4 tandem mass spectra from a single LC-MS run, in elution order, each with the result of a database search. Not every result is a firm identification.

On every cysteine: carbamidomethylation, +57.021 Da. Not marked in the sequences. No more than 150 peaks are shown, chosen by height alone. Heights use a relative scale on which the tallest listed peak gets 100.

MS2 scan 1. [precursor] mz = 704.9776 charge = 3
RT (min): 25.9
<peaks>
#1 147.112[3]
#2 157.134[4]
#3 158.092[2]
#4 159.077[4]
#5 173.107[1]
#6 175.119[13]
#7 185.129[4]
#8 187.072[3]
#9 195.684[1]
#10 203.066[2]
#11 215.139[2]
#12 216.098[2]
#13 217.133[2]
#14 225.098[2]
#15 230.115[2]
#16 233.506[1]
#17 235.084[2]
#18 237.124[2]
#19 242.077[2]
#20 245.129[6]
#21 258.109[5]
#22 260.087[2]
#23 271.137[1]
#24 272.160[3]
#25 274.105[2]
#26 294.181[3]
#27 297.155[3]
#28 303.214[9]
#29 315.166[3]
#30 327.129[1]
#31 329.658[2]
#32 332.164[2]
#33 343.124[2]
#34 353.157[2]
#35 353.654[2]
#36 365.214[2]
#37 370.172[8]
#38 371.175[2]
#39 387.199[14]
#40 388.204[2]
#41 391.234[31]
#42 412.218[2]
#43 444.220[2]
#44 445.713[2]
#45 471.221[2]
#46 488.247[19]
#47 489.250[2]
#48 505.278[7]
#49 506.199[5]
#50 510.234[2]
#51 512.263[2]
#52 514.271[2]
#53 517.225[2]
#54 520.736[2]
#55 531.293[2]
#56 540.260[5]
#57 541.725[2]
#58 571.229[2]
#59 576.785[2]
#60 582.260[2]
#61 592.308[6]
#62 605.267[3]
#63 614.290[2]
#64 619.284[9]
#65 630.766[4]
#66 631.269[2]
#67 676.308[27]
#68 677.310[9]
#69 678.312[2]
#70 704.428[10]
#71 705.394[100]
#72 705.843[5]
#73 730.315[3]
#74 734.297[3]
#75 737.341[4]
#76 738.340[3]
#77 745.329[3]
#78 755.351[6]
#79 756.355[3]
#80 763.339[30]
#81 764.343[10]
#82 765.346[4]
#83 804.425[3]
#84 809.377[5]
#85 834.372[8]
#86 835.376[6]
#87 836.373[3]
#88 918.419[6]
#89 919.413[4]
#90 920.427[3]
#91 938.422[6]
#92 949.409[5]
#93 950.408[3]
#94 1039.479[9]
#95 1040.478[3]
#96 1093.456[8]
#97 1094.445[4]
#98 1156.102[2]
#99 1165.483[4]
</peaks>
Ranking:
1. LASMHSQYTGSDASGMTPDR selected as M+1	confident
Modifications: none
Molecular formula: C85H134N26O33S2
Bond coverage: 14 of 19
Assigned peaks:
763.339: y_7
676.308: y_6
488.247: y_4
387.199: y_3
175.119: y_1
764.343: y_7 M+1
677.310: y_6 M+1
619.284: y_5
834.372: y_8
1093.456: y_11
370.172: y_3-17
835.376: y_8 M+1
755.351: b_7
918.419: b_8
540.260: b_5
949.409: y_9
185.129: b_2
765.346: y_7 M+2
157.134: a_2
630.766: b_12-18^2
159.077: internal-AS
737.341: b_7-18
187.072: internal-DA
745.329: y_7-18
756.355: b_7 M+1
272.160: b_3
950.408: y_9 M+1
836.373: y_8 M+2
738.340: b_7-18 M+1
678.312: y_6 M+2
242.077: internal-GSD-18
216.098: internal-SQ
388.204: y_3 M+1
489.250: y_4 M+1
471.221: y_4-17
631.269: b_12-18^2 M+1
512.263: a_5
225.098: internal-HS
203.066: internal-SD
353.157: internal-HSQ
260.087: internal-GSD
510.234: b_9^2
582.260: b_11^2
274.105: internal-SDA
158.092: y_1-17
371.175: y_3-17 M+1

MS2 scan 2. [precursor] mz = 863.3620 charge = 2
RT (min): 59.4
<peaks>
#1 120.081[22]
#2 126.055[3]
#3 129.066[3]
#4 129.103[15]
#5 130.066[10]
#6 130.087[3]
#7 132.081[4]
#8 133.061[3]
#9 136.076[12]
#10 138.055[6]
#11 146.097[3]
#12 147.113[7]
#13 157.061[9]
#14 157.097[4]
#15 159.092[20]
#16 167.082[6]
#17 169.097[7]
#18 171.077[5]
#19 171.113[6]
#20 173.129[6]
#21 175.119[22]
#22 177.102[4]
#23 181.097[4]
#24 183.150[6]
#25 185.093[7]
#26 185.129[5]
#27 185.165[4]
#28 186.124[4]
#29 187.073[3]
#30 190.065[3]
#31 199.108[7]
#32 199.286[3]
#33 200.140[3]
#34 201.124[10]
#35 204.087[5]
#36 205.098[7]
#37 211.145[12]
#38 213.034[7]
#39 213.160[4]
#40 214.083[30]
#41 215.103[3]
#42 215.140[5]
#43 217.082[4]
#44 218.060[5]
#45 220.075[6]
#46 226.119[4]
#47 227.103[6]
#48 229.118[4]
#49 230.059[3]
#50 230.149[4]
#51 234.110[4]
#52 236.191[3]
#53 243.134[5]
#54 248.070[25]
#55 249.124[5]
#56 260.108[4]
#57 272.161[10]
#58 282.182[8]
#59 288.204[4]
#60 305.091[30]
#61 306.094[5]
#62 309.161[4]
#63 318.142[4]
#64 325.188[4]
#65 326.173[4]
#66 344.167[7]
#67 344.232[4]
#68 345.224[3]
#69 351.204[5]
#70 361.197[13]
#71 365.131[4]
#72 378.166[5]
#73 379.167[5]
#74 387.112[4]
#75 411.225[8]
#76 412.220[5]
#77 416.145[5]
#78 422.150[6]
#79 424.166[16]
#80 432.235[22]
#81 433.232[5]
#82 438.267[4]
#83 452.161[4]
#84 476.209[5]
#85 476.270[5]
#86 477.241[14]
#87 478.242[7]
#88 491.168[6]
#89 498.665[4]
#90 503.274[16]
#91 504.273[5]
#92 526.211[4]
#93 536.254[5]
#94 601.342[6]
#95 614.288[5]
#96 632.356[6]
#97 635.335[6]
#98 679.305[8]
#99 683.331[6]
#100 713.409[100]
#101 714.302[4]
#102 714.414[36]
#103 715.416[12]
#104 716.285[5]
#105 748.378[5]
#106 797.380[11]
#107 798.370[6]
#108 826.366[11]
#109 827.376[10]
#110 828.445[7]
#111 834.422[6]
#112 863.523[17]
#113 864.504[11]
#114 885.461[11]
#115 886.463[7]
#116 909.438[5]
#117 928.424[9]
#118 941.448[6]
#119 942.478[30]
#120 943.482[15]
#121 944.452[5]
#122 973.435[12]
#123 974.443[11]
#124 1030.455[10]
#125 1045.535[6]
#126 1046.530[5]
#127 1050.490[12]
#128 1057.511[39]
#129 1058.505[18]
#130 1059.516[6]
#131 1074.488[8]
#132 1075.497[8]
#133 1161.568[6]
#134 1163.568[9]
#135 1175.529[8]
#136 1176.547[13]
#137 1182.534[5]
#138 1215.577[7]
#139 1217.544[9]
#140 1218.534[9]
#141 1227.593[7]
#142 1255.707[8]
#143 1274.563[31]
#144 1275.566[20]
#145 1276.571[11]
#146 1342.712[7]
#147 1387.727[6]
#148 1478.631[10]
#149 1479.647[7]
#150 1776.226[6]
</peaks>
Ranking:
1. SCGFGCN(+0.98)GGDPLAAWR	confident
Modifications: deamidation on N7
Molecular formula: C72H104N22O24S2
Precursor mass error: +3.4 ppm
Bond coverage: 13 of 15
Assigned peaks:
713.409: y_6
1057.511: y_10
714.414: y_6 M+1
1274.563: y_12
942.478: y_9
305.091: b_3
248.070: b_2
432.235: y_3
120.081: Imm-F
175.119: y_1
1275.566: y_12 M+1
159.092: Imm-W
1058.505: y_10 M+1
503.274: y_4
424.166: a_4
943.482: y_9 M+1
361.197: y_2
211.145: internal-PL
715.416: y_6 M+2
885.461: y_8
1276.571: y_12 M+2
1478.631: y_14
1217.544: y_11
282.182: internal-PLA
828.445: y_7
886.463: y_8 M+1
205.098: internal-GF
1479.647: y_14 M+1
344.167: y_2-17
1059.516: y_10 M+2
183.150: internal-PL-28
220.075: a_2
422.150: internal-CGFG
491.168: b_5-18
306.094: b_3 M+1
504.273: y_4 M+1
218.060: internal-CG
185.129: internal-LA
177.102: internal-GF-28
365.131: internal-CGF
452.161: b_4
326.173: internal-DPL
190.065: internal-CG-28
230.059: b_2-18

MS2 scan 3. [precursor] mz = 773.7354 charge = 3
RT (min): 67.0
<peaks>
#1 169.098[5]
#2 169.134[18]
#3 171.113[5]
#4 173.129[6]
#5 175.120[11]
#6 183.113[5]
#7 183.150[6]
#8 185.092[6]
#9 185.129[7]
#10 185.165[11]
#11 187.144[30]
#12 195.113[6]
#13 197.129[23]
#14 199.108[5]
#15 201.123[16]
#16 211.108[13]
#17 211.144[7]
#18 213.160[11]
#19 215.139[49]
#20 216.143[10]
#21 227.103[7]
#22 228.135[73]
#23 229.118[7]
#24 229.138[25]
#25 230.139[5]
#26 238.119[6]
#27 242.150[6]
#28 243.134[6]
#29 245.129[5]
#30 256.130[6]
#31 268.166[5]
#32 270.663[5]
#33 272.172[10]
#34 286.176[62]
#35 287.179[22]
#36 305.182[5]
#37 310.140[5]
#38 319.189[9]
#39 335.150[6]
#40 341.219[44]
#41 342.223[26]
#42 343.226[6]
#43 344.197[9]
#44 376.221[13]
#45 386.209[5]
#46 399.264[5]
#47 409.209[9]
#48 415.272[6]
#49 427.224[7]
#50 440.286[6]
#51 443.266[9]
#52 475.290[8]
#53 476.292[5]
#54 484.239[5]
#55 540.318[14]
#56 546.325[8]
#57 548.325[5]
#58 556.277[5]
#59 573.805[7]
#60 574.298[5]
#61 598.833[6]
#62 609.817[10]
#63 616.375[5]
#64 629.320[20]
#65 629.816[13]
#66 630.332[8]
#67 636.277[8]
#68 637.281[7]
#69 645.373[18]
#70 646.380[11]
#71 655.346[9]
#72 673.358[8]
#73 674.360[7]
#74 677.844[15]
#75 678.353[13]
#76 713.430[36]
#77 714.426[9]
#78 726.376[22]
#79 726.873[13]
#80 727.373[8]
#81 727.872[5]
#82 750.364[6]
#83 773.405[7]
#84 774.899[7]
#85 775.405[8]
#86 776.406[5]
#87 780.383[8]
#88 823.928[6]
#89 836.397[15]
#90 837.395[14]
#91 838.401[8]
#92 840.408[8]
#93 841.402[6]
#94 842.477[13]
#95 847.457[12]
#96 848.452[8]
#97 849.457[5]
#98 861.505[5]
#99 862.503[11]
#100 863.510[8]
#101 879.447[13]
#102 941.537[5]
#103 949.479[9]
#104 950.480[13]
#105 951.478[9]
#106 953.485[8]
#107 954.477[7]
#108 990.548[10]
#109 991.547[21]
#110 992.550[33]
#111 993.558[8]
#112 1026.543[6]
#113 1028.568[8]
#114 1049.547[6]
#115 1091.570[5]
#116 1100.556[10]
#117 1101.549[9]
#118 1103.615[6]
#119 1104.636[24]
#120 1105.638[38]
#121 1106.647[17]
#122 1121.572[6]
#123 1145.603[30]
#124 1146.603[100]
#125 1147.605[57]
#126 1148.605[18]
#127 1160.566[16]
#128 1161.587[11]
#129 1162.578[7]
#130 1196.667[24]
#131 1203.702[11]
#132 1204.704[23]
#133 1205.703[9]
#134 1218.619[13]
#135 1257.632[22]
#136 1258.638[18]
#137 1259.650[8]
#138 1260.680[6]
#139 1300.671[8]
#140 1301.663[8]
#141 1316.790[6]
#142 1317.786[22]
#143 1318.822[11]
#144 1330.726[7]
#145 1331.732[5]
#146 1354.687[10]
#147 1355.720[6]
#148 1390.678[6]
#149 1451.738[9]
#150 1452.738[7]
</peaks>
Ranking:
1. ETPVFVPPPPPPTDAMPYLPR selected as M+1	probable
Modifications: none
Molecular formula: C110H164N24O29S
Bond coverage: 12 of 20
Assigned peaks:
726.376: y_13^2
1257.632: y_11
629.320: y_11^2
645.373: y_5
1258.638: y_11 M+1
1160.566: y_10
677.844: y_12^2
726.873: y_13^2 M+1
847.457: y_7
175.120: y_1
646.380: y_5 M+1
272.172: y_2
1354.687: y_12
409.209: b_4-18
655.346: b_6-18
1451.738: y_13
673.358: b_6
727.373: y_13^2 M+2
1259.650: y_11 M+2
674.360: b_6 M+1
1452.738: y_13 M+1
773.405: parent^3
427.224: b_4
548.325: y_4
574.298: b_5
727.872: y_13^2 M+3
556.277: b_5-18
310.140: b_3-18

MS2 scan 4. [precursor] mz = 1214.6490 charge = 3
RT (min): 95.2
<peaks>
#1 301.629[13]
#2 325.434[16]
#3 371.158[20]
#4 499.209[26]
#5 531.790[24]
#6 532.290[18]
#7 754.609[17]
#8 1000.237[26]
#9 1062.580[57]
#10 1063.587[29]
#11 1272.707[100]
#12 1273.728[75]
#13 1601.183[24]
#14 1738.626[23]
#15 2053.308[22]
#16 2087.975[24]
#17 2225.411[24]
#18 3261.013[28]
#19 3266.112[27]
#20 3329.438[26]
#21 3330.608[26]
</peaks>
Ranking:
1. TLGVETSLWELGQQTLPSGEQLPLPPAVFGVYGR selected as M+2	possible
Assigned peaks:
1272.707: y_12
1062.580: y_10
1063.587: y_10 M+1
531.790: y_10^2
371.158: internal-PSGE
532.290: y_10^2 M+1

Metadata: Cleavage enzyme: trypsin. Fragment ions were generated by HCD.